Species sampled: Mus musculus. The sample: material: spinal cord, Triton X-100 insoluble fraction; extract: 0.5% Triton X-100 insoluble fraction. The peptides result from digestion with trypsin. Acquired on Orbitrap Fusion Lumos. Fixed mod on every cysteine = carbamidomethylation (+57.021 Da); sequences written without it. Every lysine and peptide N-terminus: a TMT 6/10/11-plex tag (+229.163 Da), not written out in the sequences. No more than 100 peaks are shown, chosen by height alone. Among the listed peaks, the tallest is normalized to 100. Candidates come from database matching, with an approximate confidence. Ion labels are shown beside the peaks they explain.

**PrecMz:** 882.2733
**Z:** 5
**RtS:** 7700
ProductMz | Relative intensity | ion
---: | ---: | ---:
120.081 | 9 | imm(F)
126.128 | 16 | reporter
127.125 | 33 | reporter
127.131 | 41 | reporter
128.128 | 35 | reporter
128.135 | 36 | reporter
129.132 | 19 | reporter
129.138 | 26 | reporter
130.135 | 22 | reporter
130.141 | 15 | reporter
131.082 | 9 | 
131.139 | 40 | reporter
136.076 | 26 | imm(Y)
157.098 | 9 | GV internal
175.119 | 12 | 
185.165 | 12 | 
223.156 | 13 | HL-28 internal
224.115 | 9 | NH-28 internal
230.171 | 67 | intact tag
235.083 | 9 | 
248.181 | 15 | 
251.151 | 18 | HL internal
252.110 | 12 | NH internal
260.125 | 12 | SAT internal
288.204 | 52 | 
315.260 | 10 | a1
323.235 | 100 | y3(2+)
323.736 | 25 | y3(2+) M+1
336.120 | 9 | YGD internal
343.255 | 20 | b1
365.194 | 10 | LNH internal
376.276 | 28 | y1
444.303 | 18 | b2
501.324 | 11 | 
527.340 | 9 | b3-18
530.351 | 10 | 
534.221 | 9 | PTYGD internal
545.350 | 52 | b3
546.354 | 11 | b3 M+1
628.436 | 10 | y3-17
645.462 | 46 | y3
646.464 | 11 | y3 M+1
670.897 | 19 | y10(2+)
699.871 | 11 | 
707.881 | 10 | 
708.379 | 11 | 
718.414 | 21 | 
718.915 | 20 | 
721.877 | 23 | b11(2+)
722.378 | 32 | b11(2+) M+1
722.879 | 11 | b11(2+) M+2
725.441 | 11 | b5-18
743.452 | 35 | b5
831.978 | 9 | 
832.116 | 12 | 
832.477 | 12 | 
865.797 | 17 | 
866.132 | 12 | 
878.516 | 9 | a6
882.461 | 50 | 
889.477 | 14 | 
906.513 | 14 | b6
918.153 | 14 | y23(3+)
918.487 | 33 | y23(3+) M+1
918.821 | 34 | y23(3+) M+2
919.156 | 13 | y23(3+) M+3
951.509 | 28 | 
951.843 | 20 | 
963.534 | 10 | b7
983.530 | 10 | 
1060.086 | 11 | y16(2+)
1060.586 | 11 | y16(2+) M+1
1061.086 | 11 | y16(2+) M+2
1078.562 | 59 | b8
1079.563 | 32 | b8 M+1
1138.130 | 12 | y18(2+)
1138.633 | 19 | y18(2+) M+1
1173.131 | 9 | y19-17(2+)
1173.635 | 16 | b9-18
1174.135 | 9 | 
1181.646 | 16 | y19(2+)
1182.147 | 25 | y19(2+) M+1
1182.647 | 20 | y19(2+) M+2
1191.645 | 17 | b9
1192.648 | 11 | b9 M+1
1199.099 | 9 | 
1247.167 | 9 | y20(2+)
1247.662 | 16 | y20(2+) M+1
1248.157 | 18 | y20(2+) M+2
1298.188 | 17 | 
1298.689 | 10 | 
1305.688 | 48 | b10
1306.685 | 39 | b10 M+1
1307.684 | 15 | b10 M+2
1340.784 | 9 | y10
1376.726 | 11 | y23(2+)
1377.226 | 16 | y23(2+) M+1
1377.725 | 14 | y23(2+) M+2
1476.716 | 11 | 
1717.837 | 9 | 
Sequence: LTTPTYGDLNHLVSATMSGVTTCLRFPGQLNADLRK isolated at M+1
How sure: unlikely
Lower-ranked matches: LTTPTYGDLNHLVSATMSGVTTCLR[+0.9840]FPGQLNADLRK (unlikely); LTTPTYGDLN[+0.9840]HLVSATMSGVTTCLRFPGQLNADLRK (unlikely)
Precursor neutral mass: 4406.330 Da (M+1 peak)